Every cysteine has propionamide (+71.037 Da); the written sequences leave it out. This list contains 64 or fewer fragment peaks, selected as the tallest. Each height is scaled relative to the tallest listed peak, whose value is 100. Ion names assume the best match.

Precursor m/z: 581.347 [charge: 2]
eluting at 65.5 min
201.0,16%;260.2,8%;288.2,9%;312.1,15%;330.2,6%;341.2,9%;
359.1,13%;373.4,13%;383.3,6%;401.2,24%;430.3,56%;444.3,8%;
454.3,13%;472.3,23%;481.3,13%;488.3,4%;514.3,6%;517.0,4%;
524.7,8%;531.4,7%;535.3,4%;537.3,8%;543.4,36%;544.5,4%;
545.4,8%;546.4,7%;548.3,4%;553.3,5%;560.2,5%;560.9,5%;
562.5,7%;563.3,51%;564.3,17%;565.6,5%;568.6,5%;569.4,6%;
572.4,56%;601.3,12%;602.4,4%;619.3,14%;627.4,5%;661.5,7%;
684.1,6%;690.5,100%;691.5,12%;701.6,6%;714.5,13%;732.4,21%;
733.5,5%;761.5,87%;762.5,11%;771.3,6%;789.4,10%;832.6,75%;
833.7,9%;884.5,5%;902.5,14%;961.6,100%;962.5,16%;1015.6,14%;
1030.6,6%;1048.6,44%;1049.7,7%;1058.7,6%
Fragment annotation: 260.2 y2; 373.4 y3; 430.3 y4; 543.4 y5; 690.5 y6; 761.5 y7; 832.6 y8; 961.6 y9; 481.3 y9++; 1048.6 y10; 201.0 b2; 330.2 b3; 401.2 b4; 472.3 b5; 619.3 b6; 732.4 b7; 789.4 b8; 902.5 b9; 1015.6 b10; 1030.6 y10-H2O; 312.1 b3-H2O; 383.3 b4-H2O; 454.3 b5-H2O; 601.3 b6-H2O; 714.5 b7-H2O; 884.5 b9-H2O; 444.3 a5; 572.4 precursor-H2O++; 544.5 y5 isotope; 602.4 b6-H2O isotope; 691.5 y6 isotope; 733.5 b7 isotope; 762.5 y7 isotope; 833.7 y8 isotope; 962.5 y9 isotope; 1049.7 y10 isotope
Assignment: ISEAAFLGLLK
Confidence: secure, 99%
Alternative assignments: nothing close
Cleavages seen: 10 of 10
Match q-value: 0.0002
Residues whose order the peaks leave open: none

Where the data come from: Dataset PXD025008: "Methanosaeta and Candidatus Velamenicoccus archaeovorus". Recorded for this sample: run type: fraction series; organism: Methanosaeta and Candidatus Velamenicoccus archaeovorus (enrichment culture); material: cells; medium: methanogenic medium with limonene as carbon source; extract: 10 000 S pellet (10kS cells); fraction: gel slice 02. Protease: trypsin. Mass spectrometer: LTQ Orbitrap Velos. Fragmentation method: CID. Fragment masses are of low resolution, good to about 0.5 m/z.